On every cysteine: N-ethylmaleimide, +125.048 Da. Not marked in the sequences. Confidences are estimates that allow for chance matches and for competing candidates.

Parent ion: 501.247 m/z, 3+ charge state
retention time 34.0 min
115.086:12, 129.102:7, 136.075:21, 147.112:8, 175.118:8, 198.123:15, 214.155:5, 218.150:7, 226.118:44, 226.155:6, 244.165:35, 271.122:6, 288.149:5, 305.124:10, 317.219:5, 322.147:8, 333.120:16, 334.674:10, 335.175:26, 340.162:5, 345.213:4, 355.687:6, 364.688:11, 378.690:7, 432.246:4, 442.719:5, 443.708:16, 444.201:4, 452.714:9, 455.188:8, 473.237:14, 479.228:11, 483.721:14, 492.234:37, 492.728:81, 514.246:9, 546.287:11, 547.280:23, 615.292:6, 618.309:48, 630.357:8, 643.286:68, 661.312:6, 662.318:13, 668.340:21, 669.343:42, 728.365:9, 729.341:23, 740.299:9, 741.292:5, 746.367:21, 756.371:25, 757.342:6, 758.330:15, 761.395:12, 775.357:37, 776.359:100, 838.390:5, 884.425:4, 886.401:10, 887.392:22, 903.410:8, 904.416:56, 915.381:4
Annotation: b5 643.286 | y6 618.309 | b6 756.371 | y7-17 729.341 | y7 746.367 | b4 514.246 | b5(2+) 322.147 | y1 147.112 | b6(2+) 378.690 | y2 218.150 | y1-18 129.102 | a5 615.292 | b2-17 271.122 | y3 317.219 | b2 288.149 | b7(2+) 442.719 | b7 884.425 | y4 432.246
Peptide: MRPEELQADDVAK, near certain, 99%
Mods: none
Matched intensity: 24%
Bond coverage: 9 of 12
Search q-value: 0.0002
Precursor neutral mass: 1500.719 Da
Residues the ladder does not order: M1-R2, P3-E4, A8-D9

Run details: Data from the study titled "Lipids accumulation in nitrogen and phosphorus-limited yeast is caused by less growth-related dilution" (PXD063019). Species listed for the study: Yarrowia lipolytica and Rhodotorula toruloides. The sample: strain: IFO0880; material: cells; method: label-free data-dependent acquisition, Orbitrap Fusion Lumos. Cleaved with trypsin. Ion dissociation was performed by HCD.